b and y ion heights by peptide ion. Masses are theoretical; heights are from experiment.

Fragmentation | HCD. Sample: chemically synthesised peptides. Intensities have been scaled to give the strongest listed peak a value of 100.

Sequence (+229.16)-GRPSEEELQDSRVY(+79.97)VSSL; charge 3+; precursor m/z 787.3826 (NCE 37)
132.102 14 y1
219.134 25 y2
222.150 6 b2(2+)
306.166 4 y3
314.192 3 b4(2+)
378.714 10 b5(2+)
443.235 23 b6(2+)
443.293 4 b2
507.756 38 b7(2+)
564.298 14 b8(2+)
628.328 21 b9(2+)
685.841 100 b10(2+)
729.357 8 b11(2+)
738.343 7 y12(2+)
756.420 2 b5
807.408 9 b12(2+)
856.942 3 b13(2+)
885.463 1 b6
903.434 2 y7
978.457 5 b14(2+)
990.466 23 y8
1014.505 10 b7
1027.991 3 b15(2+)
1071.507 2 b16(2+)
1105.493 4 y9
1127.589 2 b8
1346.635 2 y11
1370.675 2 b10

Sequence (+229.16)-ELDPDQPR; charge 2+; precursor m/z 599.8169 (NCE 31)
175.119 3 y1
272.172 4 y2
359.213 6 b1
400.230 38 y3
472.297 4 b2
587.324 100 b3
612.310 94 y5
727.337 1 y6
799.404 31 b5
840.421 3 y7
927.462 8 b6

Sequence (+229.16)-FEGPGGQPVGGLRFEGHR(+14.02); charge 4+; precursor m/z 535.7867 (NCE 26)
189.135 1 y1
377.239 1 b1
413.563 32 y11(3+)
493.270 1 y8(2+)
506.281 3 b2
521.781 16 y9(2+)
526.615 2 y15(3+)
563.303 20 b3
571.315 8 y10(2+)
619.841 100 y11(2+)
683.871 2 y12(2+)
712.381 1 y13(2+)
717.377 8 b5
740.892 3 y14(2+)
741.407 2 b13(2+)
774.398 7 b6
902.457 9 b7

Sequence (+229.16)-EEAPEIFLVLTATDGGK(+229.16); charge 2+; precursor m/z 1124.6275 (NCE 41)
359.213 42 b1
376.276 15 y1
433.297 10 y2
488.255 100 b2
490.319 68 y3
559.292 58 b3
605.346 11 y4
656.345 8 b4
706.393 11 y5
777.430 11 y6
785.388 47 b5
878.478 12 y7
898.472 26 b6
991.562 10 y8
1045.540 21 b7
1090.631 4 y9
1158.624 10 b8
1203.715 2 y10
1257.693 4 b9
1350.783 2 y11
1370.777 1 b10

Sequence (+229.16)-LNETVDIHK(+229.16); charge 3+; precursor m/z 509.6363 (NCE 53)
257.171 44 y2(2+)
343.254 52 b1
376.276 100 y1
457.297 58 b2
513.335 18 y2
586.340 34 b3
626.419 1 y3
687.387 10 b4
741.446 1 y4
901.483 4 b6

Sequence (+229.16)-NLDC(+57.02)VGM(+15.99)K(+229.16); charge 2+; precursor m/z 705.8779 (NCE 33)
340.204 2 y4(2+)
344.213 45 b1
376.276 28 y1
457.297 28 b2
523.311 3 y2
572.324 100 b3
580.333 19 y3
679.401 5 y4
732.355 25 b4
831.423 20 b5
839.432 27 y5
888.445 10 b6
954.459 11 y6
1035.480 4 b7
1067.543 4 y7